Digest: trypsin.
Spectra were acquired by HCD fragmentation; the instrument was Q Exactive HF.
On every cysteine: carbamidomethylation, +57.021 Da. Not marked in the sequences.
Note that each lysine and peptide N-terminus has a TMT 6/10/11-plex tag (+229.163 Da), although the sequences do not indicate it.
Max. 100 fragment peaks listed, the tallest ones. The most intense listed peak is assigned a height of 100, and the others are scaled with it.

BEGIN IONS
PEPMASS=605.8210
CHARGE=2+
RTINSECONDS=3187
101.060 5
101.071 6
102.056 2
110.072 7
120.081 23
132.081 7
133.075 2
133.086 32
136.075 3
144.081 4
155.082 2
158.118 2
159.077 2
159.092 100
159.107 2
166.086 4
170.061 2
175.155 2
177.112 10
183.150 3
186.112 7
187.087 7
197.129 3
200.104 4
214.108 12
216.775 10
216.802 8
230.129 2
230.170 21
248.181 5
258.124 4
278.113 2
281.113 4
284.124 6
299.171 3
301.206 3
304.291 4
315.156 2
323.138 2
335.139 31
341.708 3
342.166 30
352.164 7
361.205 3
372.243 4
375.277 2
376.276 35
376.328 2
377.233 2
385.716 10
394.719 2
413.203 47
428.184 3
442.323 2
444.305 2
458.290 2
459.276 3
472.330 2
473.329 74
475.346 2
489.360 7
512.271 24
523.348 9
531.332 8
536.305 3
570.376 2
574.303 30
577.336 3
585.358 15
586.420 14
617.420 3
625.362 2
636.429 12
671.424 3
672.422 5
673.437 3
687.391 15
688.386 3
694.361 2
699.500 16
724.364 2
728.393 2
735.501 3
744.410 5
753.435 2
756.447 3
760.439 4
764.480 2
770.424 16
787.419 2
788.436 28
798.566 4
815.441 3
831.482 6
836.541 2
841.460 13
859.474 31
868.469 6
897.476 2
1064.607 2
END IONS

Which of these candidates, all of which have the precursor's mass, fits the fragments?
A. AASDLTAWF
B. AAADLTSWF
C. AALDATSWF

AASDLTAWF, candidate A.

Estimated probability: 99%
Annotation: 166.086: y1 | 352.164: y2 | 301.206: b1 | 372.243: b2 | 459.276: b3 | 574.303: b4 | 687.391: b5 | 788.436: b6 | 859.474: b7 | 770.424: b6-18 | 841.460: b7-18 | 760.439: a6 | 120.081: imm(F) | 159.092: imm(W) | 230.170: cleaved tag